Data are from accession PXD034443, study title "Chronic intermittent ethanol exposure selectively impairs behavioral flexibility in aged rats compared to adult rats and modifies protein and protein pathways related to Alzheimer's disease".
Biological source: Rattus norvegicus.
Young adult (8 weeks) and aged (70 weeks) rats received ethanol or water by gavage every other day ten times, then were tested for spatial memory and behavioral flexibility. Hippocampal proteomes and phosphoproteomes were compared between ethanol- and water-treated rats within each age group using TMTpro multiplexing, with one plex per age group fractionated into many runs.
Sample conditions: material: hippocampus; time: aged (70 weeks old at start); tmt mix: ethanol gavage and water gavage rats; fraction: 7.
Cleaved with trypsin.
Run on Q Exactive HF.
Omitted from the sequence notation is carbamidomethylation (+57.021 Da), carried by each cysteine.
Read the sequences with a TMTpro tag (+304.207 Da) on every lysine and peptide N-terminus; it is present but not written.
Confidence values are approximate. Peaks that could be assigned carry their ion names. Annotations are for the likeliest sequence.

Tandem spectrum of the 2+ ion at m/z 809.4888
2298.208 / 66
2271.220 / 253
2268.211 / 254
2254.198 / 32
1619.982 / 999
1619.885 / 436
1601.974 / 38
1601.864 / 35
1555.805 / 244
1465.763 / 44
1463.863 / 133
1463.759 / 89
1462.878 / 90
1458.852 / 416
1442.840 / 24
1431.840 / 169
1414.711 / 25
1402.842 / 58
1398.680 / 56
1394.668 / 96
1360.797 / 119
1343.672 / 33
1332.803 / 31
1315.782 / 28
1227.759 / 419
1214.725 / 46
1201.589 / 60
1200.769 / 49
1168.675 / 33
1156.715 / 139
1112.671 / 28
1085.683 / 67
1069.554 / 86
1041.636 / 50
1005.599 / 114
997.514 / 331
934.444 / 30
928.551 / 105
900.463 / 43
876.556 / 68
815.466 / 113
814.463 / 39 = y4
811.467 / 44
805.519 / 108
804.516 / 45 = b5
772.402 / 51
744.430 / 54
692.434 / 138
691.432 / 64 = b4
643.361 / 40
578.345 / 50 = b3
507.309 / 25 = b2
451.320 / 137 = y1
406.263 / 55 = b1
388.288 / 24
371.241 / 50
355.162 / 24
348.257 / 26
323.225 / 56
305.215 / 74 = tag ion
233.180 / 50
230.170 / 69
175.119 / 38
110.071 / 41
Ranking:
* TTAIIAEYK [good]
Modified residues: only the fixed ones | Elemental formula: C62[13C]14H126N12[15N]4O21 | Theoretical neutral mass: 1616.9635 Da | Backbone bonds with an ion: 6 of 8 | Protein: RAB GTPase activating protein 1-like (Rabgap1l, A0A8I6AXS5) | Protein positions: 902-910 | Species: Rattus norvegicus | Stretches of unproven order: A6-Y8